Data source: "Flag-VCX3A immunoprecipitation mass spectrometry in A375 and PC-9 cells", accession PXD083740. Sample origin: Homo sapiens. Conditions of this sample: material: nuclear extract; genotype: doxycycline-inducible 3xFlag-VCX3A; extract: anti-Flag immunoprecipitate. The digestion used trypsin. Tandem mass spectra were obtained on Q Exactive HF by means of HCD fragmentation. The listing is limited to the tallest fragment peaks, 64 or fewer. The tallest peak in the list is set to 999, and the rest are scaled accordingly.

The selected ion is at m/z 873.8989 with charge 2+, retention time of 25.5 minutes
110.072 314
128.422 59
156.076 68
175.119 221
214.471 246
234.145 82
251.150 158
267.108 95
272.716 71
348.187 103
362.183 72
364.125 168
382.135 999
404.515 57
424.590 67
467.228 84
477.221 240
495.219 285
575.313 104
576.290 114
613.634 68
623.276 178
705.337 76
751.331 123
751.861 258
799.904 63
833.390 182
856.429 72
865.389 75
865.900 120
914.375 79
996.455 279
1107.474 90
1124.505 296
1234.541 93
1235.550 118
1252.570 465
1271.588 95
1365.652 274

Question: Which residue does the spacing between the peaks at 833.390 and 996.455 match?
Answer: It works out to 163.065, which fits tyrosine (Y) (residue mass 163.063).

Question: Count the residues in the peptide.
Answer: Residues: 14.

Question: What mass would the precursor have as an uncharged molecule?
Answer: Neutral mass: 1745.783 Da; formula: (m/z − 1.00728) × 2.

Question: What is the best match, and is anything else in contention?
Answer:
#1 DEHLQQYQEVCAQR | firm

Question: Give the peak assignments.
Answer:
  175.119 y1
  477.221 y4
  576.290 y5
  705.337 y6
  833.390 y7
  996.455 y8
  1124.505 y9
  1252.570 y10
  1365.652 y11
  751.861 y12 2+
  382.135 b3
  495.219 b4
  623.276 b5
  751.331 b6
  1107.474 y9-NH3
  1235.550 y10-NH3
  364.125 b3-H2O
  865.389 precursor-NH3 2+
  251.150 HL internal
  267.108 EH internal
  110.072 H immonium

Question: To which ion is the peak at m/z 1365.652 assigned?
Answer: Ion y11 is the peak at m/z 1365.652: the last 11 residues (LQQYQEVCAQR), charge 1+.

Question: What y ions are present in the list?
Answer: y1, y4, y5, y6, y7, y8, y9, y10, y11 and y12.

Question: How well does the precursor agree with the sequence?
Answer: The expected m/z is 873.8968, making the error +2.4 ppm.